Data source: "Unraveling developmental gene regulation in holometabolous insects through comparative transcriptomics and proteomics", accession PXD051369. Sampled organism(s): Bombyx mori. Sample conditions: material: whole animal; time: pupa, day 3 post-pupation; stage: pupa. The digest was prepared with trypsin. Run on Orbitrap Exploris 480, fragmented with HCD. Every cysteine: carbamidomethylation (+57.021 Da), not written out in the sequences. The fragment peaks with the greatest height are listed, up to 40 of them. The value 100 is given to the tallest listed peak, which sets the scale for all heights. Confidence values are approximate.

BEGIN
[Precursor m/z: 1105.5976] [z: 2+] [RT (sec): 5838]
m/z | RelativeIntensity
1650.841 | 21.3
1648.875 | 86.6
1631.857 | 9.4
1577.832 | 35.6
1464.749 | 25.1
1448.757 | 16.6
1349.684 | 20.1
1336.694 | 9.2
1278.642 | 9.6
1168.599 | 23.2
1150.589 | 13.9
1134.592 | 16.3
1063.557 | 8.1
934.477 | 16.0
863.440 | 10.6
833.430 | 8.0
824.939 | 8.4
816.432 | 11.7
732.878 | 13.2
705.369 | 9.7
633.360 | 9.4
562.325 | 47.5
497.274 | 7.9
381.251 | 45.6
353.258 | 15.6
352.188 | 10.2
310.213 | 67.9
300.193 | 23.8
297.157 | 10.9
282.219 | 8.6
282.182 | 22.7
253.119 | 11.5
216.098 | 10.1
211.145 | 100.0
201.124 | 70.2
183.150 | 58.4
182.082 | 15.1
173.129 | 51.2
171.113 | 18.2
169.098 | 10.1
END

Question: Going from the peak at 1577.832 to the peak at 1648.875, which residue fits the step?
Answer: It works out to 71.043, which fits alanine (A) (residue mass 71.037).

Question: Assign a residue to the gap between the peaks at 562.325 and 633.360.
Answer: The spacing of 71.035 matches alanine (A), whose residue mass is 71.037.

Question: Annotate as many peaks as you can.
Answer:
mz,ion
182.082,y1 +Y
253.119,y2 +A
352.188,y3 +V
562.325,y5 +PL
633.360,y6 +A
201.124,b2 +TV
300.193,b3 +V
1168.599,b11
1336.694,b13 +PA
1464.749,b14 +Q
732.878,b14++
1577.832,b15 +I
1648.875,b16 +A
824.939,b16++
282.182,b3-H2O
497.274,b5-H2O
1150.589,b11-H2O
1631.857,b16-NH3
173.129,a2
169.098,int(PA)
171.113,int(VA)
183.150,int(PL-CO)
211.145,int(PL)
216.098,int(SQ)
297.157,int(PAQ)
310.213,int(PLV)
381.251,int(APLV)

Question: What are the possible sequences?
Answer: TVVSQSLTQSHPAQIAPLVAY, almost certain, 99%